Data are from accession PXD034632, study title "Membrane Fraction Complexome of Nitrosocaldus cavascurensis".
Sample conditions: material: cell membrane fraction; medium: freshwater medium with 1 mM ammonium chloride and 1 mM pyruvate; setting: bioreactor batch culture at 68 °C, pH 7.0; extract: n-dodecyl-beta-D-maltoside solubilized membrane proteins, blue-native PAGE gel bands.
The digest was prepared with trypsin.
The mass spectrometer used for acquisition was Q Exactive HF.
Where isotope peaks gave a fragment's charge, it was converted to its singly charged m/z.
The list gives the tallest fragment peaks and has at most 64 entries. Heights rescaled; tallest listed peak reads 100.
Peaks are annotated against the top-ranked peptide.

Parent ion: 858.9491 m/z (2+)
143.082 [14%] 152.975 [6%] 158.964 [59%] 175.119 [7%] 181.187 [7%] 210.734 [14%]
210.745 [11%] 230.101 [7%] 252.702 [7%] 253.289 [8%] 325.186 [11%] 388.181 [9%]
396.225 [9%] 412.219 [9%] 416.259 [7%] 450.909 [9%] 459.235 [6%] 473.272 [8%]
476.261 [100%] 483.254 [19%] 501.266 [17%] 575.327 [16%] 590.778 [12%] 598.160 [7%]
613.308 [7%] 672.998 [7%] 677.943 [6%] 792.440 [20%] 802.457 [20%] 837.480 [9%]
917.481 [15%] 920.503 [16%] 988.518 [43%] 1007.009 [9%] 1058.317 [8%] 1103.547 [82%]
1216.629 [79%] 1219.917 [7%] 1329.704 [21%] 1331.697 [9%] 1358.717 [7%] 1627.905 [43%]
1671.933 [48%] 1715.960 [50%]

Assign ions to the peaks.
175.119 -> y1, 476.261 -> y4, 575.327 -> y5, 802.457 -> y7, 917.481 -> y8, 988.518 -> y9, 1103.547 -> y10, 1216.629 -> y11, 1329.704 -> y12, 143.082 -> b2, 388.181 -> b5, 501.266 -> b6, 459.235 -> y4-NH3, 483.254 -> b6-H2O, 473.272 -> a6, 325.186 -> int. QVP

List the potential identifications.
AAASSLIDADVQVPGFR
Est. probability: 0.99
Could also be: -

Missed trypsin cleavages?
No, none.

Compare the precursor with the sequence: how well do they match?
The calculated m/z equals 858.9494; accordingly, the error equals -0.4 ppm.

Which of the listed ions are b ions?
b2, b5 and b6.

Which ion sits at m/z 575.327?
The ion at m/z 575.327 is y5, corresponding to the last 5 residues (VPGFR), charge 1+.